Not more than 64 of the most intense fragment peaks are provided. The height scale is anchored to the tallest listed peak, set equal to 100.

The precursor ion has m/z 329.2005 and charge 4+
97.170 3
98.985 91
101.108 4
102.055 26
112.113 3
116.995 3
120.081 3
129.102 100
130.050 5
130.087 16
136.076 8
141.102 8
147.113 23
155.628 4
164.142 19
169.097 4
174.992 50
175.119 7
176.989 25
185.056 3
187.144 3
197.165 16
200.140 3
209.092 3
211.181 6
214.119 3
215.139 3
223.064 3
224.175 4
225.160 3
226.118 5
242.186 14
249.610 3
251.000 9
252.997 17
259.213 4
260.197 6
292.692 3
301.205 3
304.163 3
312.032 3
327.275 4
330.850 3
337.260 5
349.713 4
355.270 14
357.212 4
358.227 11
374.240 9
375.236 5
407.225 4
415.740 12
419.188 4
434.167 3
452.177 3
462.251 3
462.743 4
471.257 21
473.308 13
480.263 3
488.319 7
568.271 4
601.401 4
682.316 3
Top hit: KIIEDNKVNIK
Probability: 99%
Modified residues: none
Precursor mass error: +1.1 ppm
Explained intensity: 46%
Cleavages seen: 9 of 10
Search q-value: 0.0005
Protein match: Drosophila dodeca-satellite protein 1 (Dp1, Q9U982)
Residues whose order the peaks leave open: K1-I2
Annotation: 147.113 [y1], 260.197 [y2], 374.240 [y3], 473.308 [y4], 601.401 [y5], 301.205 [y5^2], 358.227 [y6^2], 415.740 [y7^2], 480.263 [y8^2], 242.186 [b2], 355.270 [b3], 129.102 [y1-18], 130.087 [y1-17], 357.212 [y3-17], 292.692 [y5-17^2], 349.713 [y6-17^2], 407.225 [y7-17^2], 471.257 [y8-18^2], 224.175 [b2-18], 225.160 [b2-17], 337.260 [b3-18], 101.108 [a1], 327.275 [a3], 102.055 [imm(E)]

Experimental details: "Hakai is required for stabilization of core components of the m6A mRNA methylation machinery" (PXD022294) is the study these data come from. The sample was obtained from Drosophila melanogaster. Recorded for this sample: strain: S2R+; material: cells; genotype: control knockdown (lacZ dsRNA). Digestion was done with trypsin. MS instrument: Q Exactive Plus | fragmentation: HCD.